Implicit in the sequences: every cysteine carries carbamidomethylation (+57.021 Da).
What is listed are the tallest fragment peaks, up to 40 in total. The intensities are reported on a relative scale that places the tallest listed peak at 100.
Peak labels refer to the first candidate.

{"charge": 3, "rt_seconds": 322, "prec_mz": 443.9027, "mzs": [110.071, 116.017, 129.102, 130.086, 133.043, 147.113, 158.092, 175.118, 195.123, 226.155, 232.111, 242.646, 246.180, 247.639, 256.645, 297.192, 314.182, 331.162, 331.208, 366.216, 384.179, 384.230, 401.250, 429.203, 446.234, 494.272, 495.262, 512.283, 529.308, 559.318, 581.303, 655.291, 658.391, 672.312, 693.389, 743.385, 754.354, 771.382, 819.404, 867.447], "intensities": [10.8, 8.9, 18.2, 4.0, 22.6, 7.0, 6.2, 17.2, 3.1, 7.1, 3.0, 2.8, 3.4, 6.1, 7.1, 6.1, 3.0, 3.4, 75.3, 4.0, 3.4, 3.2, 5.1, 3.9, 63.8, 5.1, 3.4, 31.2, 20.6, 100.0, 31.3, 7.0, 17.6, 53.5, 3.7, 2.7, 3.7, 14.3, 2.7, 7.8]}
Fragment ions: 133.043 is imm C(cam) | 158.092 is y1-NH3 | 175.118 is y1 | 226.155 is b2 | 247.639 is b5-H2O 2+ | 256.645 is b5 2+ | 297.192 is b3 | 314.182 is y3-NH3 | 331.208 is y3 | 366.216 is b4-H2O | 429.203 is y4-NH3 | 446.234 is y4 | 494.272 is b5-H2O | 512.283 is b5 | 559.318 is y5 | 655.291 is b6-NH3 | 658.391 is y6 | 672.312 is b6 | 743.385 is a7 | 754.354 is b7-NH3 | 771.382 is b7 | 867.447 is b8-NH3
Proposed peptide: KPASQCVLDGVR
Confidence in the match: 0.99
Mods: only the fixed ones | Precursor error: -0.6 ppm | Matched intensity: 77% | Cleavages seen: 8 of 11

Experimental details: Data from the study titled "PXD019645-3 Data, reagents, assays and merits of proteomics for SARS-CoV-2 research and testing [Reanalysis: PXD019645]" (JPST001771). Sample conditions: material: cells. The proteins had been digested by trypsin. Spectrometer: Orbitrap Fusion Lumos.